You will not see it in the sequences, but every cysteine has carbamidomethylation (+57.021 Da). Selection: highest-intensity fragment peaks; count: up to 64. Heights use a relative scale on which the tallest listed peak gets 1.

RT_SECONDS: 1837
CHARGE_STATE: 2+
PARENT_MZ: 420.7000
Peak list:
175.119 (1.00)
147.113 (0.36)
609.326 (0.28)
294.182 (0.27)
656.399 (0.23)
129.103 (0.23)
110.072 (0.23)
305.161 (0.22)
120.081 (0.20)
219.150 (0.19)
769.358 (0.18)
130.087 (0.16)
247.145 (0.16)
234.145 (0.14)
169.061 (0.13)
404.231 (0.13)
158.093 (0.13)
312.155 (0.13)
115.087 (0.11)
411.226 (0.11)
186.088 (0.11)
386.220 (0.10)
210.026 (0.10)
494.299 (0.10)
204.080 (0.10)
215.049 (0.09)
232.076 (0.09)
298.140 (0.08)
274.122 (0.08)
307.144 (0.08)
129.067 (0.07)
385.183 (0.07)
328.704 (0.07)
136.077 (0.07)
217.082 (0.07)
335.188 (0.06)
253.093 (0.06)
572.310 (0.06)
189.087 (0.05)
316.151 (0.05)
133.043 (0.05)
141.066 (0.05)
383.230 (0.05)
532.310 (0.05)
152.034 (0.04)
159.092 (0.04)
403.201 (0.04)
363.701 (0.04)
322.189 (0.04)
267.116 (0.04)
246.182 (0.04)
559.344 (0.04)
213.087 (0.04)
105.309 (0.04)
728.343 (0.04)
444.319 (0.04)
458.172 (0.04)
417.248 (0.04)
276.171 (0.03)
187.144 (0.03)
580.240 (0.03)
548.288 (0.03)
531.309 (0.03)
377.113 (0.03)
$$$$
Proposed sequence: ACDTVFK
Estimated confidence: confident, 98%
Modifications: only the fixed ones; Elemental formula: C36H57N9O12S; Precursor mass error: +0.8 ppm; Explained intensity: 32%; Bond coverage: 5 of 6; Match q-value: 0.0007
Annotated peaks: 120.081 = immonium F | 129.103 = y1-H2O | 130.087 = y1-NH3 | 133.043 = immonium C(cam) | 147.113 = y1 | 204.080 = a2 | 232.076 = b2 | 276.171 = y2-H2O | 294.182 = y2 | 298.140 = int DTV-H2O | 316.151 = int DTV | 377.113 = int CDT | 385.183 = y6++ | 494.299 = y4 | 609.326 = y5 | 769.358 = y6

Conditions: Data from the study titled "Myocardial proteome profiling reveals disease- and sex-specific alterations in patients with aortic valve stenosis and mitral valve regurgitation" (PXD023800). Taxon: Homo sapiens. The enzyme used for digestion was trypsin. Fragmentation used: HCD.